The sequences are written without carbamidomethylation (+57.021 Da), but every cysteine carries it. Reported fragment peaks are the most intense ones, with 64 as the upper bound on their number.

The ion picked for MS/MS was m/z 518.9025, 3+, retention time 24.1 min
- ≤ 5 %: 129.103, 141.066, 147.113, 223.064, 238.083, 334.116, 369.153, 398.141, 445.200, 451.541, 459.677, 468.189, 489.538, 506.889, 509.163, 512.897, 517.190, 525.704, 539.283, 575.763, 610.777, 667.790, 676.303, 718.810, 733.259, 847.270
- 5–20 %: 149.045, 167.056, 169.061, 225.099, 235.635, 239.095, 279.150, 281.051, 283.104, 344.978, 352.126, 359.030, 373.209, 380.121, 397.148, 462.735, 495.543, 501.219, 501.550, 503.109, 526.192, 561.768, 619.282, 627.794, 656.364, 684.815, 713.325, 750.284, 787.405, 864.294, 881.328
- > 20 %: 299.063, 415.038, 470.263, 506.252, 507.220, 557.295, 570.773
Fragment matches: 147.113 -> y1, 373.209 -> y3, 470.263 -> y4, 235.635 -> y4++, 557.295 -> y5, 279.150 -> y5++, 656.364 -> y6, 787.405 -> y7, 462.735 -> y8++, 506.252 -> y9++, 570.773 -> y10++, 627.794 -> y11++, 684.815 -> y12++, 713.325 -> y13++, 129.103 -> y1-H2O, 539.283 -> y5-H2O, 561.768 -> y10-H2O++, 619.282 -> y11-NH3++, 676.303 -> y12-NH3++, 169.061 -> b2-H2O, 283.104 -> b3-H2O, 397.148 -> b4-H2O, 526.192 -> b5-H2O, 750.284 -> b7-H2O, 881.328 -> b8-H2O, 512.897 -> precursor-H2O+++, 225.099 -> internal-SH
Best hit: EGNNESHMVSPPEK
Certainty: high
Other possibilities: none in contention
Chemical formula: C63H99N19O25S; Precursor error: +4.9 ppm; Explained intensity: 46%; Backbone bonds with an ion: 12 of 13; Source protein: Coiled-coil domain-containing protein 40 (CCDC40, Q4G0X9); Protein positions: 24-37; Organism: Homo sapiens; Precursor neutral mass: 1553.686 Da; Residues the ladder does not order: P12-E13

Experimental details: Sample: Homo sapiens. Proteolytic enzyme: trypsin. Which fragmentation method? HCD.